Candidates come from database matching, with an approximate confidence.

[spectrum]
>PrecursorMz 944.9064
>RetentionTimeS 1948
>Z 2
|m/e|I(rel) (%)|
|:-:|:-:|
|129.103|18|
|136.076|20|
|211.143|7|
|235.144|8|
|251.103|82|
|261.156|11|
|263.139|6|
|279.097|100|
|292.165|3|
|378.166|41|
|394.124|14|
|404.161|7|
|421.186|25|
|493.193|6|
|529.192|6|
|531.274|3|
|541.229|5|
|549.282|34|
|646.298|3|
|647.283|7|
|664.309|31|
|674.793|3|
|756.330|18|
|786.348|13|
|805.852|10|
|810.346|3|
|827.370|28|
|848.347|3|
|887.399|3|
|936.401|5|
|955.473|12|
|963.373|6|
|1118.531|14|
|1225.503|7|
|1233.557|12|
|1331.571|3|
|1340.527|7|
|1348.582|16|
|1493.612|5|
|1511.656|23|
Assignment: DYVYDDYKYN[Deamidated]KC[Carbamidomethyl]NK, almost certain, 99%
Modified residues: deamidation on N10 and carbamidomethylation on C12
Monoisotopic mass: 1887.7985 Da
Bond coverage: 12 of 13
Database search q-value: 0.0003
Precursor neutral mass: 1887.798 Da
Residues whose order the peaks leave open: N13-K14
Annotation:
y2 +NK 261.156
y3 +C[Carbamidomethyl] 421.186
y4 +K 549.282
y5 +N[Deamidated] 664.309
y6 +Y 827.370
y7 +K 955.473
y8 +Y 1118.531
y9 +D 1233.557
y10 +D 1348.582
y10^2+ 674.793
y11 +Y 1511.656
y11^2+ 756.330
y12^2+ +V 805.852
y13^2+ +Y 887.399
b2 +DY 279.097
b3 +V 378.166
b4 +Y 541.229
b9 1225.503
b10 +N[Deamidated] 1340.527
y1-H2O 129.103
y3-NH3 404.161
y4-H2O 531.274
y5-NH3 647.283
y6-NH3 810.346
y10-NH3 1331.571
a2 251.103
prec-NH3^2+ 936.401
int(YV-CO) 235.144
int(YV) 263.139
int(YK) 292.165
int(YDD) 394.124
int(VYDD) 493.193
Y immonium 136.076

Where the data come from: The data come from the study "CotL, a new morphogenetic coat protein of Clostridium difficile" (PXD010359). The biological source of the sample is Clostridioides difficile 630. Conditions of this sample: strain: 630; material: spores; extract: total spore proteins, urea 8 M. Protease for the digest: trypsin. Fragment spectra were generated by HCD and measured on Q Exactive HF.